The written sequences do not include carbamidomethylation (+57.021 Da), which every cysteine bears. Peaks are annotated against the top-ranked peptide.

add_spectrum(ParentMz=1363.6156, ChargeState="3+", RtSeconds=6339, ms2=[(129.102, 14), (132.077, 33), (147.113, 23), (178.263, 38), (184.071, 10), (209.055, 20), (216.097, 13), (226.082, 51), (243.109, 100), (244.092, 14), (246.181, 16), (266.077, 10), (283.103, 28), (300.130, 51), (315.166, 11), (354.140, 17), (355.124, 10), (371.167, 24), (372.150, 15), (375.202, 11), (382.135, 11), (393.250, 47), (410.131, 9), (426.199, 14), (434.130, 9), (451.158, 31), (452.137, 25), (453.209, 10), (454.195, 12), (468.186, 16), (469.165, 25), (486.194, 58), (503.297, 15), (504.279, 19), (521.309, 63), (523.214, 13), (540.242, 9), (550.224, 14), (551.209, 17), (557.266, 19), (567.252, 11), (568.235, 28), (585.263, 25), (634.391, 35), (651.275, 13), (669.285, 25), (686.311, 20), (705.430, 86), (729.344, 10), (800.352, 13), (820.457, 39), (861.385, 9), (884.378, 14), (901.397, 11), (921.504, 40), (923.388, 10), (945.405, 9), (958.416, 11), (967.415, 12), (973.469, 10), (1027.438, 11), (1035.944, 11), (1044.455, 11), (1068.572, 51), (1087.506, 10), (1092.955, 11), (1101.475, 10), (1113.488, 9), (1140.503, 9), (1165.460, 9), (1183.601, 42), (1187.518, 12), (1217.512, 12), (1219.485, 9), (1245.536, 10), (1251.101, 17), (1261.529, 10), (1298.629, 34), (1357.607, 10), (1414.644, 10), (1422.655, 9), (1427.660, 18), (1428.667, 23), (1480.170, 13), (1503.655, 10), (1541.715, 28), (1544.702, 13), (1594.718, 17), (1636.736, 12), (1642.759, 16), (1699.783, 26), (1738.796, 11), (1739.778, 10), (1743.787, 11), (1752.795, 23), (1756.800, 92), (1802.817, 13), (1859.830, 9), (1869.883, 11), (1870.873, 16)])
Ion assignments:
147.113: y_1 +K
246.181: y_2 +V
393.250: y_3 +F
521.309: y_4 +Q
634.391: y_5 +I
705.430: y_6 +A
820.457: y_7 +D
921.504: y_8 +T
1068.572: y_9 +F
1183.601: y_10 +D
1298.629: y_11 +D
1427.660: y_12 +E
1541.715: y_13 +N
1642.759: y_14 +T
1699.783: y_15 +G
1756.800: y_16 +G
1869.883: y_17 +I
1422.655: y_26++
1480.170: y_27++ +D
1594.718: y_29++ +TQ
1752.795: y_32++ +TNT
1859.830: y_34++ +DV
243.109: b_2 +NQ
300.130: b_3 +G
371.167: b_4 +A
486.194: b_5 +D
585.263: b_6 +V
686.311: b_7 +T
800.352: b_8 +N
901.397: b_9 +T
1245.536: b_12 +TQD
129.102: y_1-H2O
503.297: y_4-H2O
504.279: y_4-NH3
1738.796: y_16-H2O
1739.778: y_16-NH3
1636.736: y_30-NH3++
1743.787: y_32-H2O++
226.082: b_2-NH3
283.103: b_3-NH3
354.140: b_4-NH3
468.186: b_5-H2O
469.165: b_5-NH3
567.252: b_6-H2O
568.235: b_6-NH3
669.285: b_7-NH3
884.378: b_9-NH3
1113.488: b_11-NH3
1035.944: b_20-H2O++
1101.475: b_21-H2O++
557.266: a_6
1357.607: precursor-H2O+++
216.097: internal TN
244.092: internal QD
315.166: internal VTN
372.150: internal QGAD
375.202: internal QFV
1428.667: y_12 isotope
1870.873: y_17 isotope
Sequence: NQGADVTNTTQDN[Deamidated]GGDKELEMIGGTNEDDFTDAIQFVK
ID confidence: less likely
Lower-ranked matches: n/a
Neutral mass: 4087.825 Da

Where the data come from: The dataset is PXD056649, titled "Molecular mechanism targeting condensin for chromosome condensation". Source organism: Saccharomyces cerevisiae. Experimental condition: material: recombinant full-length Sgo1 with condensin holo-complex; treatment: BS3 crosslinking; extract: gel band, GluC then trypsin digest. The enzyme used for digestion was trypsin. The instrument used was Orbitrap Fusion Lumos.